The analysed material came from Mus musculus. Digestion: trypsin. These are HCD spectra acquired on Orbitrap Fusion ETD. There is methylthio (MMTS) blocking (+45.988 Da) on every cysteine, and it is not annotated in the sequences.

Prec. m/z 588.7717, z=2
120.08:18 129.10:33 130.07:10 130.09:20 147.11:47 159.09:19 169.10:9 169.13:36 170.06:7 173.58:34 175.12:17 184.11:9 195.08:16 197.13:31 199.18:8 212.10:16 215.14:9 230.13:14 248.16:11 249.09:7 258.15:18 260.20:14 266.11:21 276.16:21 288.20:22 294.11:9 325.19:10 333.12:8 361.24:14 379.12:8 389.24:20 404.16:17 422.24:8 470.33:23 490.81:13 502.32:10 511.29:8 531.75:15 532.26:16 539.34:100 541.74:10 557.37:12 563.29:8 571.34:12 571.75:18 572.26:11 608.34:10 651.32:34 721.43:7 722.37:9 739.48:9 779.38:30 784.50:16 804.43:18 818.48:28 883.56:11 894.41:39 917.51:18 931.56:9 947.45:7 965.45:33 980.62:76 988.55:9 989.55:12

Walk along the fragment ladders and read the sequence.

Neutral precursor mass: 1175.529 Da, from m/z 588.7717 at charge 2+.

From the C-terminus, the y series, with water plus one proton (19.018) as its origin:
y1 147.11: +128.09 = K
y2 276.16: +129.05 = E
y3 389.24: +113.08 = L/I
y4 502.32: +113.08 = L/I
y5 651.32: +149.00 = C(+45.99)
y6 722.37: +71.05 = A
y7 779.38: +57.01 = G
y8 894.41: +115.03 = D
y9 965.45: +71.04 = A
End of the y ladder to MH+: 211.09 = tentatively N + P, order unknown

Putting the steps together: <gap 211.09>ADGACLLEK. This is not a full sequence. Leu and Ile weigh the same, so both are written L.

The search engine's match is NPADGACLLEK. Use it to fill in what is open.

211.09 = NP (calculated 211.096)
Its calculated mass is 1175.531 Da, and the precursor gives 1175.529.

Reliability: confident, 99%
Peak identities: 129.10 y1-H2O | 130.09 y1-NH3 | 147.11 y1 | 184.11 a2 | 195.08 b2-NH3 | 212.10 b2 | 258.15 y2-H2O | 266.11 b3-NH3 | 276.16 y2 | 389.24 y3 | 502.32 y4 | 531.75 y10++ | 532.26 y10++ isotope | 651.32 y5 | 722.37 y6 | 779.38 y7 | 894.41 y8 | 965.45 y9
Likely interfering peptide: VPPVQVSPLIK/2 at m/z 588.87, with 197.13 b2 | 260.20 y2 | 470.33 y4 | 557.37 y5 | 784.50 y7 | 883.56 y8 | 980.62 y9